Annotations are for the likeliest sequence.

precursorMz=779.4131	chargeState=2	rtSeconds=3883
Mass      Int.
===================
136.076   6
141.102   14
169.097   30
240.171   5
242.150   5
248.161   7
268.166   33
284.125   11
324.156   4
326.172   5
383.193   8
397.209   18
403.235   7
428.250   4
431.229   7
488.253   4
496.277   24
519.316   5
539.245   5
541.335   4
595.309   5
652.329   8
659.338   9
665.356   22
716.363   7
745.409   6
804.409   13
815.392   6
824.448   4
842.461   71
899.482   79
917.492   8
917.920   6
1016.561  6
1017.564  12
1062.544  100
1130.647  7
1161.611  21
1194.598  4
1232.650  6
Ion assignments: {"Y immonium": 136.076, "PA-CO internal": 141.102, "PA internal": 169.097, "y2": 248.161, "PAV internal": 268.166, "DPA internal": 284.125, "PPE internal": 324.156, "b3": 326.172, "DPAV internal": 383.193, "b4": 397.209, "PAVY internal": 431.229, "PAVYG internal": 488.253, "b5": 496.277, "y5": 519.316, "PPESAI internal": 595.309, "b6": 659.338, "y13²⁺": 665.356, "b7": 716.363, "y7": 745.409, "y8-H2O": 824.448, "y8": 842.461, "y9": 899.482, "y10": 1062.544, "y11": 1161.611, "y12": 1232.650}
Peptide candidates:
1. LDPAVYGPPESAITK, probability 0.99
PTMs: none
Molecular formula: C71H112N16O23
Calculated monoisotopic mass: 1556.8086 Da
Share of listed intensity explained: 84%
Protein match: Lipoxygenase (KIW84_071989, A0A9D4VJQ2)
Location: 463-477
Taxon: Pisum sativum

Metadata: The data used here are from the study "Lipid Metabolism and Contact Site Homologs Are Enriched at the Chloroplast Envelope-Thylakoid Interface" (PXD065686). Sample source (organism): Lathyrus oleraceus. The digestion used trypsin. The instrument in this experiment was Orbitrap Eclipse.